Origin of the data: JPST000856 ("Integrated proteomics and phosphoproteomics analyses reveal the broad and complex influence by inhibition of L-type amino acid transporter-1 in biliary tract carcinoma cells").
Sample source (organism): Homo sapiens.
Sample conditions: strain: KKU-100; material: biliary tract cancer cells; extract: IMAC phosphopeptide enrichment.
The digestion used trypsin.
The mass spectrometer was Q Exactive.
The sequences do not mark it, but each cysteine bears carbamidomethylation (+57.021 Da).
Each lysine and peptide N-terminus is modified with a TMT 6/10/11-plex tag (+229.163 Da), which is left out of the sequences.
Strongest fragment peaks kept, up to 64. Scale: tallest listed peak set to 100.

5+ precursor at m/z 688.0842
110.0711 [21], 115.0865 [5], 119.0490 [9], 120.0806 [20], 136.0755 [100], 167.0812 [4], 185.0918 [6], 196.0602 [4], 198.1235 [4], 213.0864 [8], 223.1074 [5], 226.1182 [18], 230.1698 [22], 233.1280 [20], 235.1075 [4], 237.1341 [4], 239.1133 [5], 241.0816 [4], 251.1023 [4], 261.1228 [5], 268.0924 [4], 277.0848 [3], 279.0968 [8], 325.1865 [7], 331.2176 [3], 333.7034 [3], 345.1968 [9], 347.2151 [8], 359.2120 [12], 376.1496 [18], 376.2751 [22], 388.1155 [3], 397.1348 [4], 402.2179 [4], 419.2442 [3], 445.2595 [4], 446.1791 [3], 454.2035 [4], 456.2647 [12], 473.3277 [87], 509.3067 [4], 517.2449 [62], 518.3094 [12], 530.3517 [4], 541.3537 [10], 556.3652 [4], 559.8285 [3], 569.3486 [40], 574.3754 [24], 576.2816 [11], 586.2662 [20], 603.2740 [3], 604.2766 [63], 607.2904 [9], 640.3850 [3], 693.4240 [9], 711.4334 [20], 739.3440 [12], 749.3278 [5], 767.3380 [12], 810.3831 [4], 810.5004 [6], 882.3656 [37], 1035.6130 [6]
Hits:
1. DGDSYDPY[+79.9663]DFS[+79.9663]DTEEEM[+15.9949]PQVHTPK: 40%
2. DGDSYDPYDFS[+79.9663]DT[+79.9663]EEEM[+15.9949]PQVHTPK: 35%
3. DGDSYDPY[+79.9663]DFSDT[+79.9663]EEEM[+15.9949]PQVHTPK: 25%
Protein's organism: Homo sapiens
What each peak is under the best match:
immonium Y	136.0755
y2	473.3277
b4	604.2766
b3	517.2449
b6	882.3656
y3	574.3754
y1	376.2751
tag ion	230.1698
immonium H	110.0711
b4-H2O	586.2662
y4	711.4334
immonium F	120.0806
internal-YDP	376.1496
internal-PQ	226.1182
b5	767.3380
a5	739.3440
y7++	518.3094
a4	576.2816
b1	345.1968
y4-H2O	693.4240
internal-YD	279.0968
y4-H2O++	347.2151
internal-DP	213.0864
internal-PQV	325.1865
internal-DP-CO	185.0918
y7	1035.6130
y5	810.5004
internal-HT	239.1133
b5-H2O	749.3278
internal-SY-CO	223.1074
b2	402.2179
internal-VH	237.1341
y7-H2O++	509.3067
internal-SY	251.1023
y3-H2O	556.3652
internal-PQ-CO	198.1235
internal-EM[+15.9949]	277.0848